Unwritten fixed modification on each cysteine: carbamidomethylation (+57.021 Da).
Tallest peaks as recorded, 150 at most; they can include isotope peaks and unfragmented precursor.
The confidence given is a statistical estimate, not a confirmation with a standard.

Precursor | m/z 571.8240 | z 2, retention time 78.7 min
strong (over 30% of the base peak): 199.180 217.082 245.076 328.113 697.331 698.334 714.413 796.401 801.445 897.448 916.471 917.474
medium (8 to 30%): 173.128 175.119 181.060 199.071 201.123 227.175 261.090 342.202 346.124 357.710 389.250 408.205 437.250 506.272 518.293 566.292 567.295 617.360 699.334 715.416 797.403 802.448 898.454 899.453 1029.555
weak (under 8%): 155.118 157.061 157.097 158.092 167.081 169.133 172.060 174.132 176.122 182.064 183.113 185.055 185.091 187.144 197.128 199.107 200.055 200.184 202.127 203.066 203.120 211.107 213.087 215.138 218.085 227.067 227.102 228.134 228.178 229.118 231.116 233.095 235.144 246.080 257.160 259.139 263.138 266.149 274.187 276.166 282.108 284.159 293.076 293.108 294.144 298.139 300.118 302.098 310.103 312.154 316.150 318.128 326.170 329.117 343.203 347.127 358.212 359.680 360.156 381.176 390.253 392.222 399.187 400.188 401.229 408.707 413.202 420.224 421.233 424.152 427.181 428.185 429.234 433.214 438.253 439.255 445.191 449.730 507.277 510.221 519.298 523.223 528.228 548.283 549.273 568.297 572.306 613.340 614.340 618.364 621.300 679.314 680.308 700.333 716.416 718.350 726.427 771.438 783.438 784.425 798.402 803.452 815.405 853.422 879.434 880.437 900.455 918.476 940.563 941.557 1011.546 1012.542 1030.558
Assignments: y1 (175.119), y2 (276.166), y3 (389.250), y4 (518.293), y5 (617.360), y6 (714.413), y6++ (357.710), y7 (801.445), y7++ (401.229), y8 (916.471), y9 (1029.555), b2 (227.175), b3 (342.202), b4 (429.234), y1-NH3 (158.092), y2-NH3 (259.139), y7-H2O (783.438), y7-NH3 (784.425), y7-H2O++ (392.222), y8-H2O++ (449.730), y9-H2O (1011.546), y9-H2O++ (506.272), a2 (199.180), int SPV-H2O (266.149), int DSP-H2O (282.108), int SPV (284.159), int LDS-H2O (298.139), int DSP (300.118), int LDS (316.150), int PVE (326.170), int DSPV (399.187), int LDSP (413.202), int PVEI (439.255), y1 isotope (176.122), a2 isotope (200.184), b2 isotope (228.178), b3 isotope (343.203), y6++ isotope (358.212), y3 isotope (390.253), int DSPV isotope (400.188), y4 isotope (519.298), y5 isotope (618.364), y6 isotope (715.416), y6 2nd isotope (716.416), y7 isotope (802.448), y7 2nd isotope (803.452), y8 isotope (917.474), y8 2nd isotope (918.476), y9-H2O isotope (1012.542), y9 isotope (1030.558)
Suggested sequence: LLDSPVEITR (99%)
Modifications: none | Monoisotopic mass: 1141.6343 Da | Observed mass: 1141.633 Da | Order not shown by the fragments: none
Likely co-fragmented peptide: DETVMEYVR [z=2] - b2 (245.076), y2 (274.187), b3 (346.124), y3 (437.250), b4 (445.191), y4 (566.292), y5 (697.331), y6 (796.401), y7 (897.448)

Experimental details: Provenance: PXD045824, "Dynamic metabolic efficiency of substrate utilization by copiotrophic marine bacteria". Species in the dataset: Alteromonas macleodii and Ruegeria pomeroyi DSS-3. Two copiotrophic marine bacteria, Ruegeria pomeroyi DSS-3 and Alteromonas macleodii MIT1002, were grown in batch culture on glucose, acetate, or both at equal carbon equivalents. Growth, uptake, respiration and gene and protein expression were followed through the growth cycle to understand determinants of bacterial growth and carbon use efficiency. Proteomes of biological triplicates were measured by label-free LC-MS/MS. Sample conditions: strain: DSS-3; material: cells; medium: acetate. Proteolysis: trypsin. Data acquired on Orbitrap Fusion.